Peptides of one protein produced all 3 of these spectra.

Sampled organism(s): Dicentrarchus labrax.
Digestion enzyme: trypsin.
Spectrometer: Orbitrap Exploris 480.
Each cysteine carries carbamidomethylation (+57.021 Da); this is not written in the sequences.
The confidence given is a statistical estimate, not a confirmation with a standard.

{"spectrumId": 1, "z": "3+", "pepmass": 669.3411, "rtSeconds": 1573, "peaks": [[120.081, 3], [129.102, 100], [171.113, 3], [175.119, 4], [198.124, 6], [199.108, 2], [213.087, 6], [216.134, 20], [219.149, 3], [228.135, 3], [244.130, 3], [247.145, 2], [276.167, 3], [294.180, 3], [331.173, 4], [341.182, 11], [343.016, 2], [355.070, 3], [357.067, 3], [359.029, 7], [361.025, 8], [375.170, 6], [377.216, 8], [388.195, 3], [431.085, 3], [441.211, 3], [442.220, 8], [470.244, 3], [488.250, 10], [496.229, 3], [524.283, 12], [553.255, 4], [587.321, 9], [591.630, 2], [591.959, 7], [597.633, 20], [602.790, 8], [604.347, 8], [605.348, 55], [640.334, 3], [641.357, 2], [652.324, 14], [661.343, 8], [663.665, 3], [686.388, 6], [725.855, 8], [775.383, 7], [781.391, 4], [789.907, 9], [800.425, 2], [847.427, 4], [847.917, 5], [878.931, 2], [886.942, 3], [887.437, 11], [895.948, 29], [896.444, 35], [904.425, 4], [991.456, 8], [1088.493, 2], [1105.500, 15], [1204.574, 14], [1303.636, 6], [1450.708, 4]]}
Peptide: SKPDKFVVNSENHFTTR - confident
Peak annotations: 120.081 is imm F | 175.119 is y1 | 198.124 is b2-H2O | 199.108 is b2-NH3 | 216.134 is b2 | 276.167 is y2 | 331.173 is y5++ | 341.182 is internal KPD | 377.216 is y3 | 388.195 is y6++ | 488.250 is internal PDKF | 496.229 is y8++ | 524.283 is y4 | 553.255 is y9++ | 587.321 is internal PDKFV | 597.633 is y15+++ | 602.790 is y10++ | 640.334 is y16+++ | 652.324 is y11++ | 661.343 is y5 | 663.665 is precursor-NH3+++ | 686.388 is internal PDKFVV | 725.855 is y12++ | 775.383 is y6 | 781.391 is y13-NH3++ | 789.907 is y13++ | 847.427 is y14++ | 886.942 is y15-H2O++ | 887.437 is y15-NH3++ | 895.948 is y15++ | 896.444 is y15++ iso1 | 904.425 is y7 | 991.456 is y8 | 1105.500 is y9 | 1204.574 is y10 | 1303.636 is y11 | 1450.708 is y12

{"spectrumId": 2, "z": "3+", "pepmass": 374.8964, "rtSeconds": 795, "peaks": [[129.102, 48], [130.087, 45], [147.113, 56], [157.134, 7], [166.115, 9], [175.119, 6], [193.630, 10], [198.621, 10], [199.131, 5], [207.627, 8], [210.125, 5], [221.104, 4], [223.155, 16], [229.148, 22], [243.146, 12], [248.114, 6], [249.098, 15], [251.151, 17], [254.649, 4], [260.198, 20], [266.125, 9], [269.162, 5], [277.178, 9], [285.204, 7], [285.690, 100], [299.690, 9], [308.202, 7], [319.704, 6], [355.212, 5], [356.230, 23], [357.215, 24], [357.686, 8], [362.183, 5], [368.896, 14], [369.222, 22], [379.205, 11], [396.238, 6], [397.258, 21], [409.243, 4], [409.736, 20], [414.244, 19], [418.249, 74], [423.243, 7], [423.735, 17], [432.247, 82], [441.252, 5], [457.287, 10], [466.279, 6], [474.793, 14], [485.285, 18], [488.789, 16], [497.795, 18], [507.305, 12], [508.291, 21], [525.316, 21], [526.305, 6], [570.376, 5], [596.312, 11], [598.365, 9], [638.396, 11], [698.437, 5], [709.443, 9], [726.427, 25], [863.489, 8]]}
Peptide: RKEALQHIK - confident
Peak annotations: 129.102 is y1-H2O | 130.087 is y1-NH3 | 147.113 is y1 | 198.621 is b3-H2O++ | 199.131 is y3++ | 207.627 is b3++ | 223.155 is internal HI-CO | 243.146 is b4++ | 251.151 is internal HI | 254.649 is y4-NH3++ | 260.198 is y2 | 266.125 is internal QH | 285.204 is b2 | 299.690 is b5++ | 319.704 is y5++ | 368.896 is precursor-H2O+++ | 369.222 is precursor-NH3+++ | 396.238 is b3-H2O | 397.258 is y3 | 414.244 is b3 | 423.243 is b7-H2O++ | 423.735 is b7-NH3++ | 432.247 is b7++ | 457.287 is a4 | 474.793 is y8-H2O++ | 485.285 is b4 | 488.789 is b8++ | 507.305 is y4-H2O | 508.291 is y4-NH3 | 525.316 is y4 | 570.376 is a5 | 598.365 is b5 | 638.396 is y5 | 698.437 is a6 | 709.443 is y6 | 726.427 is b6 | 863.489 is b7

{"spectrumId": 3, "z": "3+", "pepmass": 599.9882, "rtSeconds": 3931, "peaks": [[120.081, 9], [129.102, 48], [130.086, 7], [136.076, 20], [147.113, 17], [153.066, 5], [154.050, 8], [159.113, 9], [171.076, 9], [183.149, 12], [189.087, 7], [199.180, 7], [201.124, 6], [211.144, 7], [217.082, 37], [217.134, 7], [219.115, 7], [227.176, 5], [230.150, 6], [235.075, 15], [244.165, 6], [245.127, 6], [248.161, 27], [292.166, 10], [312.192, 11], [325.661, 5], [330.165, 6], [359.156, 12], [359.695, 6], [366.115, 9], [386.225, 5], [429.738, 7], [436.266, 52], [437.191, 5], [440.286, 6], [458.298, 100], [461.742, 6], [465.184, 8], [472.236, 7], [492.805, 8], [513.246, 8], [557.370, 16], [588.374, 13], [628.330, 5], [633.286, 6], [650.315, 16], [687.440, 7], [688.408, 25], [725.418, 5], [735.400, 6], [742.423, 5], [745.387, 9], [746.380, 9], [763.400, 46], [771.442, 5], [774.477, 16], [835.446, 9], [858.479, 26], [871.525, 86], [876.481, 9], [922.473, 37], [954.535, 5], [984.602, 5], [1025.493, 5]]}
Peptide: YKTEQLISM[+15.9949]MVPITK - confident
Peak annotations: 129.102 is y1-H2O | 130.086 is y1-NH3 | 136.076 is imm Y | 147.113 is y1 | 183.149 is internal PI-CO | 199.180 is internal LI-CO | 201.124 is internal IS | 211.144 is internal PI | 227.176 is internal LI | 230.150 is y2-H2O | 235.075 is internal SM[+15.9949] | 248.161 is y2 | 292.166 is b2 | 312.192 is internal PIT | 325.661 is b5++ | 359.156 is internal TEQ | 366.115 is internal SM[+15.9949]M | 429.738 is b7-H2O++ | 440.286 is y4-H2O | 458.298 is y4 | 461.742 is y8++ | 465.184 is internal SM[+15.9949]MV | 557.370 is y5 | 633.286 is b5-NH3 | 650.315 is b5 | 688.408 is y6 | 735.400 is a6 | 745.387 is b6-H2O | 763.400 is b6 | 771.442 is y7-CH4SO | 835.446 is y7 | 858.479 is b7-H2O | 876.481 is b7 | 922.473 is y8
Probable second peptide in the scan: TDLPSVSLLQK, charge 2, m/z 600.85; its peaks: 217.082 is b2 | 330.165 is b3 | 588.374 is y5 | 687.440 is y6 | 774.477 is y7 | 871.525 is y8

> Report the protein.
Complement C3 (LOC127354389, A0A8C4HN87).